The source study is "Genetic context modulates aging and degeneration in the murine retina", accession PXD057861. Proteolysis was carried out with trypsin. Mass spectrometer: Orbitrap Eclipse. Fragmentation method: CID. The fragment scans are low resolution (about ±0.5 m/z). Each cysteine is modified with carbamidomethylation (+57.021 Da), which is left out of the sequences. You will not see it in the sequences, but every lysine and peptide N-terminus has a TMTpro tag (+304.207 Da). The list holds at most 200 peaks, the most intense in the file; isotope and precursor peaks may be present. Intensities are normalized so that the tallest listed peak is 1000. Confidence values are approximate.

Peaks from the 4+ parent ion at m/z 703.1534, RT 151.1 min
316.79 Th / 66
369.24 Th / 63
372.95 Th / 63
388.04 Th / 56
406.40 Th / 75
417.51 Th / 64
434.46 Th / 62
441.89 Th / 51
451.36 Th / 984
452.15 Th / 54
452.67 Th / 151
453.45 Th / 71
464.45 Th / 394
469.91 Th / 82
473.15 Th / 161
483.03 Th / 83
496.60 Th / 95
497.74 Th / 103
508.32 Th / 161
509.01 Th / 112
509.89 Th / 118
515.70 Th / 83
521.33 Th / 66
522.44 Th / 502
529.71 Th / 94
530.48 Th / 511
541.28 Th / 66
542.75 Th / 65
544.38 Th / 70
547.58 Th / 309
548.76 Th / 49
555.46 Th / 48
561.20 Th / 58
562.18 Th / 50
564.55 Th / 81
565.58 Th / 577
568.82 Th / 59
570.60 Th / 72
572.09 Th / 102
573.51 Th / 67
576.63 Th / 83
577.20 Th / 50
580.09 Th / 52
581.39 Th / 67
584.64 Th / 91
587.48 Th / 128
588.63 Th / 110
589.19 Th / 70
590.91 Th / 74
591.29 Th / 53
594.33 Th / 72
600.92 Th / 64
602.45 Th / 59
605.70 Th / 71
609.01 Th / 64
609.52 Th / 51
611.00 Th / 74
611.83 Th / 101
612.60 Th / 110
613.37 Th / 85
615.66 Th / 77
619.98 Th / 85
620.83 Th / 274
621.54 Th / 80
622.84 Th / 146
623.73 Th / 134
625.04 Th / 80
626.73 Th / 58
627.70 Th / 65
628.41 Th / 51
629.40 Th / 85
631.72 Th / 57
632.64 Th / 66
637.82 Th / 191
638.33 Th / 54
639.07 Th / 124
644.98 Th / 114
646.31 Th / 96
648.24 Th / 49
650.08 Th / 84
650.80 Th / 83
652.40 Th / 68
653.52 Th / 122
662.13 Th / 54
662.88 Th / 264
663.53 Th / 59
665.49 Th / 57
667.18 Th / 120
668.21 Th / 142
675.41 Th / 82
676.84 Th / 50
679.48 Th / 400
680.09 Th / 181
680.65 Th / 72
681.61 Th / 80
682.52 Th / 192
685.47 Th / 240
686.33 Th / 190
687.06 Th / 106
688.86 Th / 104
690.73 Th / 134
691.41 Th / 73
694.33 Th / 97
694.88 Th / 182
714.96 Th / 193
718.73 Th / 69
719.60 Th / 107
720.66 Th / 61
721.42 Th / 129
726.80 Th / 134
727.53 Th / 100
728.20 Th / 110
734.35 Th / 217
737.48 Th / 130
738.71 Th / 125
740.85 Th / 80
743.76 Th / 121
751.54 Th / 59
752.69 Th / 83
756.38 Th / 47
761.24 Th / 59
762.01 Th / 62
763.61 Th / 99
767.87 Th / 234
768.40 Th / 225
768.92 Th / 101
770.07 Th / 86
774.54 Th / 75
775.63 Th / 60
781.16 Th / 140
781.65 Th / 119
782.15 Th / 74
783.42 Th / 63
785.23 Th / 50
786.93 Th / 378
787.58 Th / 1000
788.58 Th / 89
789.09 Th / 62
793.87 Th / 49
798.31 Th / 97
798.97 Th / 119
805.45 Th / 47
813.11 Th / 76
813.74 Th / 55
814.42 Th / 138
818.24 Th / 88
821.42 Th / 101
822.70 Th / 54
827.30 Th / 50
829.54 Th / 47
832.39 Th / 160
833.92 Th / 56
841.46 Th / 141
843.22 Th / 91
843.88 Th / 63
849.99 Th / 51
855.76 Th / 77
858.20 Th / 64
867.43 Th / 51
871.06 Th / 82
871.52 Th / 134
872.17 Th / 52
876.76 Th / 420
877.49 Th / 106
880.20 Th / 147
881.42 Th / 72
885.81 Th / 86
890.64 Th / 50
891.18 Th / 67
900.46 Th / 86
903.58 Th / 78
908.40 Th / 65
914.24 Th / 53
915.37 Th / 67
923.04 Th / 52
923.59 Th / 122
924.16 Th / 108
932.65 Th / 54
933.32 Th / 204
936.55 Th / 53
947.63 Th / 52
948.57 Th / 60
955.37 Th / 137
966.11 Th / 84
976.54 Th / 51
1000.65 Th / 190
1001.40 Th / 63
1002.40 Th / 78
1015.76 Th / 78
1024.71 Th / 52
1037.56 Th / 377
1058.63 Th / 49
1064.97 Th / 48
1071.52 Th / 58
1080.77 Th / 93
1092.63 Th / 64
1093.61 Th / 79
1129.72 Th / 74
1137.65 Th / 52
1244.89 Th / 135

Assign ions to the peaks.
451.36 is y1, 522.44 is y2, 737.48 is y4, 662.88 is y10++, 876.76 is y14++, 933.32 is y15++, 1058.63 is b7, 1129.72 is b8, 565.58 is b8++, 679.48 is b10++, 786.93 is b12++, 880.20 is b14++, 923.59 is b15++, 1037.56 is b17++, 1080.77 is b18++

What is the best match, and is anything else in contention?
QQLASLIADLQSSVSNLSQAK
Estimated probability: 99%

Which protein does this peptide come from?
Nuclear mitotic apparatus protein 1 (Numa1, E9Q7G0), residues 460 to 480.

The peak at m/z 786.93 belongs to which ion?
What appears at m/z 786.93 is b12++, namely the first 12 residues (QQLASLIADLQS), charge 2+.

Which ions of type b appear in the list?
b7, b8, b10, b12, b14, b15, b17 and b18.

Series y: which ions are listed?
y1, y2, y4, y10, y14 and y15.